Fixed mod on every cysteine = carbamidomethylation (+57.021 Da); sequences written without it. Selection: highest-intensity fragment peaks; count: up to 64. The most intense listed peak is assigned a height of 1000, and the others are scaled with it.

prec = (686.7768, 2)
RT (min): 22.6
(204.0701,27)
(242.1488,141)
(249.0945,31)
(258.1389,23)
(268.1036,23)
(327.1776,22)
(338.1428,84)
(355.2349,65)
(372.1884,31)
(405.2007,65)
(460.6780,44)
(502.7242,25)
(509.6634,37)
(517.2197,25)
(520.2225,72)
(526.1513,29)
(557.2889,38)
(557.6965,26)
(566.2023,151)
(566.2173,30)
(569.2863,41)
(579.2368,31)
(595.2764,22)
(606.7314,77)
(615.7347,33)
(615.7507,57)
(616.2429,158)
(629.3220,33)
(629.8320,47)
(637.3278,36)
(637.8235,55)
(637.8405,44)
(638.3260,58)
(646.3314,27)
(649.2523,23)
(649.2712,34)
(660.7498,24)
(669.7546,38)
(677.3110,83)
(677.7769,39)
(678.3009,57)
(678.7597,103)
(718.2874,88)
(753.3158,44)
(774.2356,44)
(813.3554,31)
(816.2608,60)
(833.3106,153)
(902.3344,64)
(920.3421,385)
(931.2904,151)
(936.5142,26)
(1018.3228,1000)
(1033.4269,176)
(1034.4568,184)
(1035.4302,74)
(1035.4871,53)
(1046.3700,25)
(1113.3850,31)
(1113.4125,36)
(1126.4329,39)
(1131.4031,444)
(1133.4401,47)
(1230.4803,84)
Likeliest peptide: AAVLSDS[Phospho]EDEEK
Posterior probability: 0.99
Competing matches: none in contention
Mods: phosphorylation on S7
Elemental formula: C52H86N13O28P
Theoretical neutral mass: 1371.5443 Da
From protein: Protein IWS1 homolog (IWS1, Q96ST2)
Observed mass: 1371.539 Da
Stretches of unproven order: E10-K12
Interpreted peaks: b3 (242.15), b4 (355.23), y3 (405.20), y8-H3PO4^2 (460.68), y8^2 (509.66), y9-H3PO4^2 (517.22), y4 (520.22), b6 (557.29), y9-NH3^2 (557.70), y9^2 (566.20), y10-H2O^2 (606.73), y10^2 (615.73), y5 (649.27), prec-H2O^2 (677.78), y6-H3PO4 (718.29), y6 (816.26), y7-H3PO4 (833.31), y8-H3PO4 (920.34), y7 (931.29), y8 (1018.32), y9-H3PO4 (1033.43), y9-H2O (1113.39), y9 (1131.40), y10 (1230.48)

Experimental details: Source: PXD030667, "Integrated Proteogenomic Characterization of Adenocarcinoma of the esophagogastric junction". The analysed material came from Homo sapiens. The proteins underwent trypsin digestion. Acquired on autoflex.